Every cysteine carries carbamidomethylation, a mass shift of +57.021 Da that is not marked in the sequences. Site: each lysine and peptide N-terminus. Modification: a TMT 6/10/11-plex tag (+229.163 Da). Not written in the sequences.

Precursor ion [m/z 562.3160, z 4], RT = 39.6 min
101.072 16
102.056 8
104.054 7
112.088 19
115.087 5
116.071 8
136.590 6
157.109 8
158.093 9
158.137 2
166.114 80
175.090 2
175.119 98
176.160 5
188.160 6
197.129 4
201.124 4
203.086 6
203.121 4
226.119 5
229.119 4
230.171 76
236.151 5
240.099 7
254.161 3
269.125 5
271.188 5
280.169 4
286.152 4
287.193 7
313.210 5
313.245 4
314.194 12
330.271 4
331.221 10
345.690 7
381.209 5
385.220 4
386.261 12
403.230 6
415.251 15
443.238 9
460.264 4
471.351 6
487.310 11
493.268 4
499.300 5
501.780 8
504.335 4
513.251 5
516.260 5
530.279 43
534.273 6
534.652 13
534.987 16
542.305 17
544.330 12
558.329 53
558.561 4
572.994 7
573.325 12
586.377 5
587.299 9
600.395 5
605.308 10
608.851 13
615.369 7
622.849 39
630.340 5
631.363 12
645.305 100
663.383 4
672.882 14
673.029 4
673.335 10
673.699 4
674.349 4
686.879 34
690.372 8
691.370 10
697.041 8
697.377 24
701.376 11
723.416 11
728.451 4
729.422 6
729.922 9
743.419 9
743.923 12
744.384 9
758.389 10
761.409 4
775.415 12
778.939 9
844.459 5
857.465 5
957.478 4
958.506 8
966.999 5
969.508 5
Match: GQDDLKEQLAMVERR
Certainty: 99%
PTMs: only the fixed ones
Formula: C89[13C]8H166N26[15N]2O30S
Precursor mass error: +4.2 ppm
Intensity explained: 73%
Bonds covered: 14 of 14
Observed mass: 2245.235 Da
Explained peaks: 101.072 [Imm-Q]; 102.056 [Imm-E]; 104.054 [Imm-M]; 112.088 [Imm-R-NH3]; 157.109 [y1-H2O]; 158.093 [y1-NH3]; 166.114 [y2 2+]; 175.090 [internal AM-CO]; 175.119 [y1]; 201.124 [internal DL-CO]; 203.086 [internal AM]; 229.119 [internal DL]; 230.171 [whole tag]; 280.169 [y4 2+]; 286.152 [internal ER]; 287.193 [b1]; 313.210 [y2-H2O]; 314.194 [y2-NH3]; 331.221 [y2]; 345.690 [y5 2+]; 381.209 [y6 2+]; 385.220 [internal VER]; 415.251 [b2]; 443.238 [y3-NH3]; 460.264 [y3]; 471.351 [internal LK]; 487.310 [internal KE]; 493.268 [y8-NH3 2+]; 501.780 [y8 2+]; 513.251 [b3-NH3]; 516.260 [internal MVER]; 530.279 [b3]; 534.652 [y11 3+]; 534.987 [y11 3+ iso1]; 542.305 [y4-NH3]; 558.329 [b6 2+]; 572.994 [y12 3+]; 573.325 [y12 3+ iso1]; 586.377 [internal DLK]; 600.395 [internal LKE]; 615.369 [internal KEQ]; 622.849 [b7 2+]; 645.305 [b4]; 686.879 [b8 2+]; 690.372 [y5]; 728.451 [internal LKEQ]; 743.419 [b9 2+]; 743.923 [b9 2+ iso1]; 744.384 [y6-NH3]; 758.389 [b5]; 761.409 [y6]; 778.939 [b10 2+]; 844.459 [b11 2+]; 857.465 [y7-NH3]

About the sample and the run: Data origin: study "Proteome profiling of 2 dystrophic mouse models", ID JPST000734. The sample derives from Mus musculus. Experimental condition: strain: C57BL/6 background; material: tibialis anterior muscle; health: mixed: healthy and Duchenne muscular dystrophy models; time: 80 weeks of age; multiplexed genotypes: wild type, mdx, mdx52 (3 mice each); fraction: IEF fraction 66. Enzymatic digestion was performed using trypsin. The peptide ions were fragmented by HCD; the mass spectrometer was Q Exactive.